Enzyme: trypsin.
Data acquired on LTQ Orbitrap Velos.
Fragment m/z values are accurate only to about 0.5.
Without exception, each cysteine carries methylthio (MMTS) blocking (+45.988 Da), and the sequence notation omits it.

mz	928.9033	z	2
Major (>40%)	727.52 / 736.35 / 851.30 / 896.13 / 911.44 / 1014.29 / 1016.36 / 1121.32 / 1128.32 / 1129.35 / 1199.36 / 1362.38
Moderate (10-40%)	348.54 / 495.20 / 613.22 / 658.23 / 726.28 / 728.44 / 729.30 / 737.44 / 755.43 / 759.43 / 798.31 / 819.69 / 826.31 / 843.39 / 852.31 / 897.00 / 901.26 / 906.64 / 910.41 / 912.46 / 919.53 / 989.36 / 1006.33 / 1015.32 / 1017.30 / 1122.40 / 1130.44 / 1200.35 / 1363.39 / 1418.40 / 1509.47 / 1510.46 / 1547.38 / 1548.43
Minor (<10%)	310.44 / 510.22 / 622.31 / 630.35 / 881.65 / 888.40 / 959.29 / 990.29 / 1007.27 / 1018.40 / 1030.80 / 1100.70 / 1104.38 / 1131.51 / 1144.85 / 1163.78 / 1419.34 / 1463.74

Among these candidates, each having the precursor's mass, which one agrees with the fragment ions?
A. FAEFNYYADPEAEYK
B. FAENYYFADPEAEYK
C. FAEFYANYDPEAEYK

C
The number of matched b and y ions is 14 for A, 12 for B and 20 for C.

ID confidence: 99%
Fragment ions:
ion	m/z
y7	851.30
y10	1199.36
y6	736.35
y9	1128.32
y8	1014.29
y9 isotope	1129.35
y11	1362.38
b9	1121.32
y10 isotope	1200.35
y11 isotope	1363.39
b8	1006.33
b13	1547.38
y8 isotope	1015.32
y7 isotope	852.31
y6 isotope	737.44
y12	1509.47
b9 isotope	1122.40
b5	658.23
b13 isotope	1548.43
b4	495.20
b12	1418.40
y12(2+)	755.43
y12 isotope	1510.46
y13(2+)	819.69
b8 isotope	1007.27
b9-NH3	1104.38
y4	510.22
b12 isotope	1419.34